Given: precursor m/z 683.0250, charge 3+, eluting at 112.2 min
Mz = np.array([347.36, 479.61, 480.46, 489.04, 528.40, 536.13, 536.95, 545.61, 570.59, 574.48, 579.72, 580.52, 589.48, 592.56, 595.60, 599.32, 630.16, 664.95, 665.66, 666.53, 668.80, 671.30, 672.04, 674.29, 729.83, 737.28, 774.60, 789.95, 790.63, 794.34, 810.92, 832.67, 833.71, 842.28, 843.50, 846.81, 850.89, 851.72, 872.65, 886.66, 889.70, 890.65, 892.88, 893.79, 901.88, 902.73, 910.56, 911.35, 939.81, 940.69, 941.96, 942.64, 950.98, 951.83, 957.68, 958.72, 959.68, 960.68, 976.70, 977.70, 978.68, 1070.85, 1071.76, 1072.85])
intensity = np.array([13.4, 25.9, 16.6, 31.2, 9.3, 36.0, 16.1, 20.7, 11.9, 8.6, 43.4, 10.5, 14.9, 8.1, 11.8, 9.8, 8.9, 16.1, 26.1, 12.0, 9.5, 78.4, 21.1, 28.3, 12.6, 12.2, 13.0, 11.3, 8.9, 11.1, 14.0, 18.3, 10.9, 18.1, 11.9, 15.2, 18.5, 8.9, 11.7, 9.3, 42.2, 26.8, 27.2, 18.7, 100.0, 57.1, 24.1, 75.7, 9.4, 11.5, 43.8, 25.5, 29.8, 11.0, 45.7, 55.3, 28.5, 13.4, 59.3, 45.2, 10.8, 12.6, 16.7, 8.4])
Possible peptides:
* LISLTDEN[Deamidated]ALSGNEELTVK, uncertain
* LISLTDENALSGN[Deamidated]EELTVK, outside chance
The site of the modification is ambiguous.
Neutral mass: 2046.053 Da
Ion assignments, assuming the first: {"y3": 347.36, "y9^2": 489.04, "b5": 528.40, "y10^2": 545.61, "y5": 589.48, "b13^2": 665.66, "y7": 832.67, "y7+i": 833.71, "y8-NH3": 872.65, "y8": 889.70, "y8+i": 890.65, "b17^2": 901.88, "y17^2": 911.35, "b9": 958.72, "b9+i": 959.68, "y9": 976.70, "y9+i": 977.70, "b10": 1071.76, "b10+i": 1072.85}

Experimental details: The material is from Homo sapiens. Sample details: material: carotid atherosclerotic plaque tissue; clinical group: carotid atherosclerosis; method: SDS-PAGE in-gel tryptic digest, label-free LC-MS/MS; fraction: gel band 5. The digesting enzyme was trypsin. Acquired with CID fragmentation. Fragment tolerance: 0.5 m/z.